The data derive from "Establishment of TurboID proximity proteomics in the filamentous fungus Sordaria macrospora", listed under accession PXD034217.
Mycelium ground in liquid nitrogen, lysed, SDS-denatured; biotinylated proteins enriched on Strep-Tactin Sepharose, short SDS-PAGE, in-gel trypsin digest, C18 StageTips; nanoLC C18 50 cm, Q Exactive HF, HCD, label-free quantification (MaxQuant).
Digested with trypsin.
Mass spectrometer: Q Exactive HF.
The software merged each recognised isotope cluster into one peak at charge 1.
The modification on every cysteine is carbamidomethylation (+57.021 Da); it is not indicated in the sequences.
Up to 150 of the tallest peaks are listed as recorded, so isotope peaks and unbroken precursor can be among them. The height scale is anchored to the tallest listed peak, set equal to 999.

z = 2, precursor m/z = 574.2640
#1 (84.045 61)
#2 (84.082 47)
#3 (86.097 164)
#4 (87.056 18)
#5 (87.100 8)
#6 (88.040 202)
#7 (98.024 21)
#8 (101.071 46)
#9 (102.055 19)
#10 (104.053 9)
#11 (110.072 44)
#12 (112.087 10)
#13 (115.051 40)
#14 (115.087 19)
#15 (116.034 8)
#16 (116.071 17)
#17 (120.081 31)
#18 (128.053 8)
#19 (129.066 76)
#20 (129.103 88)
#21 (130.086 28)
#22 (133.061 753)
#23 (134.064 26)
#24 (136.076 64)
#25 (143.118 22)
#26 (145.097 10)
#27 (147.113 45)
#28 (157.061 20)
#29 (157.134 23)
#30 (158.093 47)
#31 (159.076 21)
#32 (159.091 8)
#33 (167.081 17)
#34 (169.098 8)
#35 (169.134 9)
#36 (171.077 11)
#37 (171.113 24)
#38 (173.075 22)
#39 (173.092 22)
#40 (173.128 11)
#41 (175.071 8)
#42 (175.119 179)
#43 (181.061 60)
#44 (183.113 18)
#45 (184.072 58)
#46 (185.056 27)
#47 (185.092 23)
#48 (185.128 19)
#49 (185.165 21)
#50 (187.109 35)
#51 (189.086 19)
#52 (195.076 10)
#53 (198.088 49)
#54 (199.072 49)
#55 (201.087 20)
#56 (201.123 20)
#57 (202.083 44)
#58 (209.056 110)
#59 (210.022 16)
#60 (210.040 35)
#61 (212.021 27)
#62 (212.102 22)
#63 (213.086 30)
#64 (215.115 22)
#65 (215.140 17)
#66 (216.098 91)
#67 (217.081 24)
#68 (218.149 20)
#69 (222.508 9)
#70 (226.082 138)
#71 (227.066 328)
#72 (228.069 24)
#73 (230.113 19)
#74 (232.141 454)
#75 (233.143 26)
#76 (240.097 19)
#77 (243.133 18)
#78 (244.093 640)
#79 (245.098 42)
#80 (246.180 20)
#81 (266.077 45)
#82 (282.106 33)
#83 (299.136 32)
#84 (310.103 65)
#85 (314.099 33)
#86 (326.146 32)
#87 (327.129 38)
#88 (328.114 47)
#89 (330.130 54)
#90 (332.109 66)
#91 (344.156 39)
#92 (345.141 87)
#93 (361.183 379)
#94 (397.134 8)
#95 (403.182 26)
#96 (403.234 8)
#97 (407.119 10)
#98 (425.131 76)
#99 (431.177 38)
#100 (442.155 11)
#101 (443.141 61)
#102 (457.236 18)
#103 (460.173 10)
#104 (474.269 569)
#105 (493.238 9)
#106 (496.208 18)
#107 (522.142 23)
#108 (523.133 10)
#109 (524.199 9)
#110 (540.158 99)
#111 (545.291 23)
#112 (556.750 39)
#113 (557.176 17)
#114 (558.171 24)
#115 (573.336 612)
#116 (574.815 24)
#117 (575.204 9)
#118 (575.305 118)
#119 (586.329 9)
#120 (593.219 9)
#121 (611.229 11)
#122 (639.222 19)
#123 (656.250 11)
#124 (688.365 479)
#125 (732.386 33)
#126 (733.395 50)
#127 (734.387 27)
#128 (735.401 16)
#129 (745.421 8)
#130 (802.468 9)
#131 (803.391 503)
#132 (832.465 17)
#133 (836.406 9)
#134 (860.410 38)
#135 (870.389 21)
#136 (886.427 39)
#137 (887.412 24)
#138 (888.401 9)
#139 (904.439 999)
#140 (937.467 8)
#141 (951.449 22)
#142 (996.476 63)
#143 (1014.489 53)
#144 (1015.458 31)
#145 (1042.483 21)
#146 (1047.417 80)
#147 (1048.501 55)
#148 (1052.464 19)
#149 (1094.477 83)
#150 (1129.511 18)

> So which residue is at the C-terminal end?
It is arginine (R).

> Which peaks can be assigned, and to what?
imm(E-H2O)	84.045
imm(L/I)	86.097
imm(L/I) 13C	87.100
a1	88.040
imm(Q)	101.071
imm(E)	102.055
imm(R-NH3)	112.087
y1-NH3	158.093
y1	175.119
internal TD-CO	189.086
internal TD-H2O	199.072
internal QT-H2O	212.102
y2-NH3	215.115
internal IE-CO	215.140
a2	216.098
internal TD	217.081
b2-H2O	226.082
b2-NH3	227.066
b2-NH3 13C	228.069
internal QT	230.113
y2	232.141
y2 13C	233.143
internal IE	243.133
b2	244.093
b2 13C	245.098
internal TDD-H2O	314.099
b3-H2O	327.129
b3-NH3	328.114
internal DDV	330.130
internal TDD	332.109
y3-NH3	344.156
b3	345.141
y3	361.183
internal TDDV	431.177
b4-H2O	442.155
b4-NH3	443.141
b4	460.173
y4	474.269
b5-NH3	558.171
b6-H2O	656.250
y6	688.365
y7	803.391
y8-H2O	886.427
y8-NH3	887.412
y8	904.439
y9-H2O	1014.489

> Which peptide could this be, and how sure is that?
DQTDDVIEGR - 99%

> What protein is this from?
Curved DNA-binding protein (SMACR_01860, A0A8S8ZYR5), residues 135 to 144.

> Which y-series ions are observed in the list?
y1, y2, y3, y4, y6, y7 and y8.